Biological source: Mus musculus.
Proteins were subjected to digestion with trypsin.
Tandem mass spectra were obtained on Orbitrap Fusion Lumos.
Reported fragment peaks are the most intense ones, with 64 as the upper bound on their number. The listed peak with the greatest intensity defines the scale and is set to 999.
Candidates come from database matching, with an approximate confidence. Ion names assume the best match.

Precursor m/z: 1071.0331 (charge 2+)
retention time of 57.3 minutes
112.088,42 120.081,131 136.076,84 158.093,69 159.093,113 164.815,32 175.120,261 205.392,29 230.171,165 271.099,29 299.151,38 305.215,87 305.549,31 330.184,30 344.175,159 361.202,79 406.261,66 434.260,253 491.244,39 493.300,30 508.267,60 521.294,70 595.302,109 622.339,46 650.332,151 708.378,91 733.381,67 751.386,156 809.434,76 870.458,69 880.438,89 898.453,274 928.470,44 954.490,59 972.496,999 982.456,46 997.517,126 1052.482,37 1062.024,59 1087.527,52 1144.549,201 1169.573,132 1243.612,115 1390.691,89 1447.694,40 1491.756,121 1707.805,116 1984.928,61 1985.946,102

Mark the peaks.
[(175.120, "y1 +R"), (361.202, "y2 +W"), (508.267, "y3 +F"), (595.302, "y4 +S"), (708.378, "y5 +L"), (809.434, "y6 +T"), (972.496, "y7 +Y"), (1087.527, "y8 +D"), (1144.549, "y9 +G"), (1243.612, "y10 +V"), (1390.691, "y11 +F"), (1491.756, "y12 +T"), (1707.805, "y14 +SE"), (434.260, "b1 +(+304.21)-E"), (521.294, "b2 +S"), (650.332, "b3 +E"), (751.386, "b4 +T"), (898.453, "b5 +F"), (997.517, "b6 +V"), (1169.573, "b8 +GD"), (158.093, "y1-NH3"), (344.175, "y2-NH3"), (491.244, "y3-NH3"), (954.490, "y7-H2O"), (733.381, "b4-H2O"), (880.438, "b5-H2O"), (406.261, "a1"), (493.300, "a2"), (622.339, "a3"), (870.458, "a5"), (1062.024, "prec-H2O++"), (112.088, "Imm-R-NH3"), (120.081, "Imm-F"), (136.076, "Imm-Y"), (159.093, "Imm-W"), (305.215, "whole tag")]

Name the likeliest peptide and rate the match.
(+304.21)-ESETFVGDYTLSFWR - 99%

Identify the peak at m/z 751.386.
Peak at m/z 751.386, assigned b4: the first 4 residues (ESET), charge 1+.